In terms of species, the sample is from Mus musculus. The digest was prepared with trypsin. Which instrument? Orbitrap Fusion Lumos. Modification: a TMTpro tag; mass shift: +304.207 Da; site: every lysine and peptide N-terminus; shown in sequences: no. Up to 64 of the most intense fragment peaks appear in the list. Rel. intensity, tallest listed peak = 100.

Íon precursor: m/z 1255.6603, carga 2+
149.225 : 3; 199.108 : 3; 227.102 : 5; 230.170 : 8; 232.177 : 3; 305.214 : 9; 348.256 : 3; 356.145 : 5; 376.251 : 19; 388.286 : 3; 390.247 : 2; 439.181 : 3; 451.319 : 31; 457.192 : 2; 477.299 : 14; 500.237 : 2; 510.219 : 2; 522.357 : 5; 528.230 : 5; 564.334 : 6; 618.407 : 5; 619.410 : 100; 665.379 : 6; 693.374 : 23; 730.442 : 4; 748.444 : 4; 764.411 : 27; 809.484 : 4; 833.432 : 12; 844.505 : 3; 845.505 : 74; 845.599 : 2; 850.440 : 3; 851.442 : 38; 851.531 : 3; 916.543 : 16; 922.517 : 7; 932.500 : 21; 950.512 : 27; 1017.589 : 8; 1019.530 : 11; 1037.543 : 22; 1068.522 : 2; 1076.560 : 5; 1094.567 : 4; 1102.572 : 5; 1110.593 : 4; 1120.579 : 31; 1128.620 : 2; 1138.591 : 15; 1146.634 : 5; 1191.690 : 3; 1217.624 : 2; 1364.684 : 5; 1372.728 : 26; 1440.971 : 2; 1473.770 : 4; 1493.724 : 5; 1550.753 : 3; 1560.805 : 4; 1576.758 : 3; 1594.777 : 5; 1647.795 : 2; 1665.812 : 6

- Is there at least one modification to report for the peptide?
  No, nothing to report.

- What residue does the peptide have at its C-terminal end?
  K (lysine).

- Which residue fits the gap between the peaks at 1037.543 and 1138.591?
  Taking the difference yields 101.048, in agreement with threonine (T), residue mass 101.048.

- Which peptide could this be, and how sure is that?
  ATSEASVSTPEETAPEPAK
Reliability: very strong
Other possibilities: none

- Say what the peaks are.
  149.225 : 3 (none); 199.108 : 3 (internal TP); 227.102 : 5 (internal PE); 230.170 : 8 (none); 232.177 : 3 (none); 305.214 : 9 (tag ion); 348.256 : 3 (a1); 356.145 : 5 (internal PEE); 376.251 : 19 (b1); 388.286 : 3 (none); 390.247 : 2 (none); 439.181 : 3 (none); 451.319 : 31 (y1); 457.192 : 2 (internal TPEE); 477.299 : 14 (b2); 500.237 : 2 (none); 510.219 : 2 (none); 522.357 : 5 (y2); 528.230 : 5 (internal PEETA); 564.334 : 6 (b3); 618.407 : 5 (none); 619.410 : 100 (y3); 665.379 : 6 (a4); 693.374 : 23 (b4); 730.442 : 4 (y4-H2O); 748.444 : 4 (none); 764.411 : 27 (b5); 809.484 : 4 (none); 833.432 : 12 (b6-H2O); 844.505 : 3 (none); 845.505 : 74 (y5); 845.599 : 2 (none); 850.440 : 3 (none); 851.442 : 38 (b6); 851.531 : 3 (none); 916.543 : 16 (y6); 922.517 : 7 (a7); 932.500 : 21 (b7-H2O); 950.512 : 27 (b7); 1017.589 : 8 (y7); 1019.530 : 11 (b8-H2O); 1037.543 : 22 (b8); 1068.522 : 2 (none); 1076.560 : 5 (none); 1094.567 : 4 (none); 1102.572 : 5 (none); 1110.593 : 4 (a9); 1120.579 : 31 (b9-H2O); 1128.620 : 2 (y8-H2O); 1138.591 : 15 (b9); 1146.634 : 5 (y8); 1191.690 : 3 (none); 1217.624 : 2 (b10-H2O); 1364.684 : 5 (b11); 1372.728 : 26 (y10); 1440.971 : 2 (none); 1473.770 : 4 (y11); 1493.724 : 5 (b12); 1550.753 : 3 (none); 1560.805 : 4 (y12); 1576.758 : 3 (b13-H2O); 1594.777 : 5 (b13); 1647.795 : 2 (b14-H2O); 1665.812 : 6 (b14)

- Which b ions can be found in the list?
  b1, b2, b3, b4, b5, b6, b7, b8, b9, b11, b12, b13 and b14.

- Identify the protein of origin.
  Myosin-binding protein H (Mybph, P70402), residues 5 to 23.